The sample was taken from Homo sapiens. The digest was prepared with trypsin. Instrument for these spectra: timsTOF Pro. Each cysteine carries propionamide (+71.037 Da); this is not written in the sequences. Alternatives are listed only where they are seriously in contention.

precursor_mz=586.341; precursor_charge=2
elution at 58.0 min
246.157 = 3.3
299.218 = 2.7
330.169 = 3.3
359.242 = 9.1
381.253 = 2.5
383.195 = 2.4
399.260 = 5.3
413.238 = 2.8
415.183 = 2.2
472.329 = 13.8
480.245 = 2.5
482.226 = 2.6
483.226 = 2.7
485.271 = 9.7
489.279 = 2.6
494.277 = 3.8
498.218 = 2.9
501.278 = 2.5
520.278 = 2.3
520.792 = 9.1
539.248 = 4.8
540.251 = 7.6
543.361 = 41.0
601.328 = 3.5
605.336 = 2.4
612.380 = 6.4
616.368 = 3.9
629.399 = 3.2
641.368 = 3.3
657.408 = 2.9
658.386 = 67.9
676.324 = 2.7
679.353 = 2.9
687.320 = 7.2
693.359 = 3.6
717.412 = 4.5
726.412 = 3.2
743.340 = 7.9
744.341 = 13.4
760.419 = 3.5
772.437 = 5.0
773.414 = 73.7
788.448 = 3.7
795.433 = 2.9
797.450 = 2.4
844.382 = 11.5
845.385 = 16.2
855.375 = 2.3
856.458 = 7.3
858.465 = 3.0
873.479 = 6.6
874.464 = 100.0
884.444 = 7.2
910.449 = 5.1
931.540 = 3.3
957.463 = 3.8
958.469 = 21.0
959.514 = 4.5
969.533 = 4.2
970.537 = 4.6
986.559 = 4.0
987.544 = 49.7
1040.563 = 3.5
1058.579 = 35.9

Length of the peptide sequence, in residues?
Residue count: 11.

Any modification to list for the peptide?
Yes. To be listed: deamidation on N6.

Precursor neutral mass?
Neutral mass: 1170.667 Da; formula: (m/z − 1.00728) × 2.

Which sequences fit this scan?
* IALTDN(+0.98)ALIAR (confidence 99%)

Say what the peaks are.
y2 246.157
y3 359.242
y4 472.329
y5 543.361
y6 658.386
y7 773.414
y8 874.464
y9 987.544
y9²⁺ 494.277
y10 1058.579
b4 399.260
y6-NH3 641.368
y8-H2O 856.458
y9-H2O 969.533
y9-NH3 970.537
y9-H2O²⁺ 485.271
y10-H2O 1040.563
y10-H2O²⁺ 520.792
b4-H2O 381.253
b8-H2O 795.433
int. N(+0.98)ALI 413.238
int. DN(+0.98)AL 415.183

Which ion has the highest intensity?
The ion at m/z 874.464 is y8, corresponding to the last 8 residues (TDNALIAR), charge 1+.

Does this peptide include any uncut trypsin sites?
Missed sites: 0.